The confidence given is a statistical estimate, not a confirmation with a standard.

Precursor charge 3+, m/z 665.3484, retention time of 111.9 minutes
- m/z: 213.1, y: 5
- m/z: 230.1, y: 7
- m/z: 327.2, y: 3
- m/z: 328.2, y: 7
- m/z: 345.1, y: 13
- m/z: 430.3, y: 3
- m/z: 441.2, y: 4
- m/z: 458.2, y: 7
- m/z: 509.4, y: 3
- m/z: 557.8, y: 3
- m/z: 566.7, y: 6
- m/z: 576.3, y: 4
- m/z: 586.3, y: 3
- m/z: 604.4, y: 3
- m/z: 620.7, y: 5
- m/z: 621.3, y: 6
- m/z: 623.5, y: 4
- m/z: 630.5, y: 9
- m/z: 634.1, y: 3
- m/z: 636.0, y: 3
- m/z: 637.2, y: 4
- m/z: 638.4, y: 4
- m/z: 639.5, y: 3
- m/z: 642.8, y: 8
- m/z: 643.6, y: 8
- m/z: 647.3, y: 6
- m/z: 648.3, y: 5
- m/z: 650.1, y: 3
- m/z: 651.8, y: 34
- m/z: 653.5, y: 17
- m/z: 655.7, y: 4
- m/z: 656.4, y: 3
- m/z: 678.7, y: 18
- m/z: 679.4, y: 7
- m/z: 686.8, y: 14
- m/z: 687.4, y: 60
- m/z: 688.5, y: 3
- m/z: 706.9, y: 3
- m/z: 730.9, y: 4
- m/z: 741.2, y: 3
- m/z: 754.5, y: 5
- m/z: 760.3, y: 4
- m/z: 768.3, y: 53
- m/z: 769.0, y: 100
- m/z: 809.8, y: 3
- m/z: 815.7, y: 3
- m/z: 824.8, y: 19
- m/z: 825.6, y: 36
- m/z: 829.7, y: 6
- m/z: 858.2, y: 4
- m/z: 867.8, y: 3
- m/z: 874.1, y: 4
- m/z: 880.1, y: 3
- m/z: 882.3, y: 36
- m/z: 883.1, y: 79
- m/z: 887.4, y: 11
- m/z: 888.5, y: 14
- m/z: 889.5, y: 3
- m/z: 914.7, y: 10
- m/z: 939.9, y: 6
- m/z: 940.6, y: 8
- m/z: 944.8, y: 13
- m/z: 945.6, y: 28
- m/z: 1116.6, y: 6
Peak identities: [(509.4, "y8²⁺"), (623.5, "y10²⁺"), (651.8, "y11²⁺"), (687.4, "y12²⁺"), (769.0, "y13²⁺"), (825.6, "y14²⁺"), (883.1, "y15²⁺"), (940.6, "y16²⁺"), (230.1, "b2"), (345.1, "b3"), (458.2, "b4"), (621.3, "b5"), (887.4, "y7-NH3"), (642.8, "y11-H2O²⁺"), (678.7, "y12-H2O²⁺"), (213.1, "b2-NH3"), (328.2, "b3-NH3"), (441.2, "b4-NH3")]
Best match: NDDLYAGIDLINNK[Label:13C(6)15N(2)]LER[Label:13C(6)15N(4)]
ID confidence: almost certain, 99%
Calculated monoisotopic mass: 1993.0235 Da
Intensity explained: 53%
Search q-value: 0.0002
Residues whose order the peaks leave open: I8-D9, L10-R17

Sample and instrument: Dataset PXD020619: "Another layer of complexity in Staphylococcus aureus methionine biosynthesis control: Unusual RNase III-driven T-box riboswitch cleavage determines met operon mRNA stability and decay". Source species: Staphylococcus aureus subsp. aureus str. Newman. The peptides come from proteins digested with trypsin. Fragmentation method: CID. Low-resolution MS/MS; allow 0.5 m/z on fragment masses.